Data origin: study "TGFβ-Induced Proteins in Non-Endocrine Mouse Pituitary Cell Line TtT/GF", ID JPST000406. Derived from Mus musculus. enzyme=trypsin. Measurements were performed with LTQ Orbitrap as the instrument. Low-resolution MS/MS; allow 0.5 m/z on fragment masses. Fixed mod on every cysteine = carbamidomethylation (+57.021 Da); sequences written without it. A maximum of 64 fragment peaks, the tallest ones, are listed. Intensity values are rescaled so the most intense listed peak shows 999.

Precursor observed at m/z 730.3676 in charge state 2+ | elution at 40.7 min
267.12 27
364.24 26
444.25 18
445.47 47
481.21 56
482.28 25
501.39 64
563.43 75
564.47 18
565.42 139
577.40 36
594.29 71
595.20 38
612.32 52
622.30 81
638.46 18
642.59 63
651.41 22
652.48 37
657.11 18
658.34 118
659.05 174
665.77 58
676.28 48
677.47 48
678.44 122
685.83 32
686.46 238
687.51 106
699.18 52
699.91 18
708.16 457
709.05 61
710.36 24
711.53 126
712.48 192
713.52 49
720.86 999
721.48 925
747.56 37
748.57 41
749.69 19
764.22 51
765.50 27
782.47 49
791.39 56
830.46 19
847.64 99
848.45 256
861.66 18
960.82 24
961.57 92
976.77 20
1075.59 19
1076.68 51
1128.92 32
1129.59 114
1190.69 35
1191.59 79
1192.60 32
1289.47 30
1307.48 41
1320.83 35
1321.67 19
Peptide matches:
1) ESNPALGIDCLHK(+6) (prob. 0.99)
Modified residues: a heavy SILAC label on K13; Monoisotopic mass: 1458.7232 Da; Bonds covered: 8 of 12; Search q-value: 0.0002; Protein's organism: Mus musculus; Order not fixed by the main ion series: E1-S2, P4-A5, C10-H12
Assigned peaks: 481.21 -> b5-H2O; 563.43 -> y4; 564.47 -> y4 isotope; 565.42 -> y10++; 594.29 -> b6-H2O; 612.32 -> b6; 622.30 -> y11++; 651.41 -> b7-H2O; 678.44 -> y5; 721.48 -> precursor-H2O++; 765.50 -> b8-NH3; 782.47 -> b8; 791.39 -> y6; 830.46 -> y7-H2O; 848.45 -> y7; 961.57 -> y8; 1129.59 -> y10; 1307.48 -> b12